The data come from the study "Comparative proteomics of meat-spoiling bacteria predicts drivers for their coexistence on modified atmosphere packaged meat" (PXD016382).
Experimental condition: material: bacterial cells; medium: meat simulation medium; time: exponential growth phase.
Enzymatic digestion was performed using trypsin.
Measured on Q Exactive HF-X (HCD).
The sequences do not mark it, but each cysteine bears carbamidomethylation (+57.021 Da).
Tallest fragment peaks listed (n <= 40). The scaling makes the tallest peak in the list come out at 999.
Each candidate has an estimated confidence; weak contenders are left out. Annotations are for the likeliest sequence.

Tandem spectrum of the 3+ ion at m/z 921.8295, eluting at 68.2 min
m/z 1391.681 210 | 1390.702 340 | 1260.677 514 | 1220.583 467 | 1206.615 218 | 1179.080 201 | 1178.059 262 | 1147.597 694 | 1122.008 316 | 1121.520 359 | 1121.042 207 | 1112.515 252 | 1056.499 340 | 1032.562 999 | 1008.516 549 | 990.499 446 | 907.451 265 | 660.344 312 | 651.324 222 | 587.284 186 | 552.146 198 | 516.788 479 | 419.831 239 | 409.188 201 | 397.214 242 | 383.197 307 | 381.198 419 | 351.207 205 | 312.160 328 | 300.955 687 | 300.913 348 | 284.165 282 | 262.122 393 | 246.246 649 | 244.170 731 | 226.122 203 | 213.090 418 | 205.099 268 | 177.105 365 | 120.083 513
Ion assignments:
| m/z | ion |
|---|---|
| 244.170 | y2+ |
| 1032.562 | y9+ |
| 516.788 | y9++ |
| 1147.597 | y10+ |
| 1260.677 | y11+ |
| 907.451 | b8+ |
| 1008.516 | b9+ |
| 1220.583 | b11+ |
| 1390.702 | b13+ |
| 990.499 | b9-H2O+ |
| 213.090 | internal PD |
| 226.122 | internal PQ |
| 284.165 | internal SVP |
| 312.160 | internal PDV |
| 383.197 | internal PDVA |
| 397.214 | internal PLAD |
| 120.083 | immonium F |
Leading candidate: YPLADYALTPDVAIIDPQFVMSVPK (prob. 0.90)
Calculated mass: 2762.4241 Da | Mass error: +15.4 ppm | Explained intensity: 52% | Backbone bonds with an ion: 8 of 24 | Protein: Aldehyde-alcohol dehydrogenase (adhE, A0AAW9JXB7) | Protein positions: 629-653 | Organism: Carnobacterium maltaromaticum | Observed mass: 2762.467 Da | Order taken from the database: Y1-L8, P10-D11, V12-A13, P17-V23, P24-K25